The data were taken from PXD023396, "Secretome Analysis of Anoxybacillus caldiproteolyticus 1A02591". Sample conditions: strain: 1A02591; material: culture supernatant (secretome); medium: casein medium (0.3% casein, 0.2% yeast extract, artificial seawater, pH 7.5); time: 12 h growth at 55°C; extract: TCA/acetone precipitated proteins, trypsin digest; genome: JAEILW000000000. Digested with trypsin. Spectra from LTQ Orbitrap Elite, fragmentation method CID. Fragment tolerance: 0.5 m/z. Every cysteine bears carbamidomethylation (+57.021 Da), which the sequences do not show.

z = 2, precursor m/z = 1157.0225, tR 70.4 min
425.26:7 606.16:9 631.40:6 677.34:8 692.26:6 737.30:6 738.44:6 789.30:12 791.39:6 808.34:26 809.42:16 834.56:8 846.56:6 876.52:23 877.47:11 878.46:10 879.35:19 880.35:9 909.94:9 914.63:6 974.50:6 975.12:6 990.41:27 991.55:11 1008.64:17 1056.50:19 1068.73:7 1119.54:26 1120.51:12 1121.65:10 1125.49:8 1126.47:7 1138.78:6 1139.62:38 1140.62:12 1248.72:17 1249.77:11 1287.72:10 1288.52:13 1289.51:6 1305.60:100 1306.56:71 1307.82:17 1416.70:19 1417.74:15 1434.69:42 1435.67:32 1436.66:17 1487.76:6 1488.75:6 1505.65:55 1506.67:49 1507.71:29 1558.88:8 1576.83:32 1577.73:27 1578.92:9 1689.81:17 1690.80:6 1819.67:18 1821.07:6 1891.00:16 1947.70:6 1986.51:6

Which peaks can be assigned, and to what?
y12 1305.60; y12 isotope 1306.56; y14 1505.65; y14 isotope 1506.67; y13 1434.69; y13 isotope 1435.67; y15 1576.83; y15 isotope 1577.73; y9 or b9-H2O 990.41; y10 1119.54; b7 808.34; y8 876.52; y13-H2O 1416.70; b8 879.35; b17 1819.67; b9 1008.64; y11 1248.72; y16 1689.81; b7 isotope 809.42; b18 1891.00; y13-H2O isotope 1417.74; y12-NH3 1288.52; y7 789.30; y10 isotope 1120.51; y11 isotope 1249.77; y8 isotope 877.47; y12-H2O 1287.72; b5-H2O 606.16; b8 isotope 880.35; y17²⁺ 909.94; y14-NH3 1488.75; y18 1947.70; y18²⁺ 974.50; y5 631.40; y12-NH3 isotope 1289.51; y16 isotope 1690.80; b6 737.30; y14-H2O 1487.76

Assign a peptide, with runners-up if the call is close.
AMYEELAAEGEENSGTHALYK [almost certain]

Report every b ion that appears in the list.
b6, b7, b8, b9, b17 and b18.